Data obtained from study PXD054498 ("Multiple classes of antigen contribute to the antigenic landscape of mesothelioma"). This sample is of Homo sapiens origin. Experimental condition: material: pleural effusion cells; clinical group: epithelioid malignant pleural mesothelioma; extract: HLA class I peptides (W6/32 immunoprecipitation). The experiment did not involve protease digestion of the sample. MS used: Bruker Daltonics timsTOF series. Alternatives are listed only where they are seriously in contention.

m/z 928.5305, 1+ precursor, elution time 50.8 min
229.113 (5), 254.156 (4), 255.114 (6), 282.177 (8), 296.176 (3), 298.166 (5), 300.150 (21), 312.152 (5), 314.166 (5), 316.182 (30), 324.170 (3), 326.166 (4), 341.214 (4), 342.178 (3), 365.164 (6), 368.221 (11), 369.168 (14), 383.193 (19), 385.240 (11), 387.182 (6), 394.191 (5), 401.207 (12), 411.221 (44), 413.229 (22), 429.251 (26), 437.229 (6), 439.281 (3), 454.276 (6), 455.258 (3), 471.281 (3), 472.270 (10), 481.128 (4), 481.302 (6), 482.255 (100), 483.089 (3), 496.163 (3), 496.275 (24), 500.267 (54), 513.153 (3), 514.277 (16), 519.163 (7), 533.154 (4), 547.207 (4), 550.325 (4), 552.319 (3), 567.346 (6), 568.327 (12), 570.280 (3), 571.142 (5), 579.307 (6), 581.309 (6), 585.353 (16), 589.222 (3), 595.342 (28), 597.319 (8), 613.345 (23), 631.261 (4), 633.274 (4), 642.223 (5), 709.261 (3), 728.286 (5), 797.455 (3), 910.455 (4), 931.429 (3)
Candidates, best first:
- VEAISLPSL - 0.90
Modifications: none
Molecular formula: C42H73N9O14
Mass error: -4.8 ppm
Share of listed intensity explained: 52%
Bonds covered: 6 of 8
Protein match: Rab3 GTPase-activating protein non-catalytic subunit (RAB3GAP2, Q9H2M9)
Organism: Homo sapiens
Fragment annotation: 229.11: b2, 298.17: y3-H2O, 300.15: b3, 314.17: int(EAI), 316.18: y3, 385.24: a4, 413.23: b4, 429.25: y4, 472.27: a5, 482.26: b5-H2O, 500.27: b5, 585.35: a6, 595.34: b6-H2O, 613.35: b6, 797.46: b8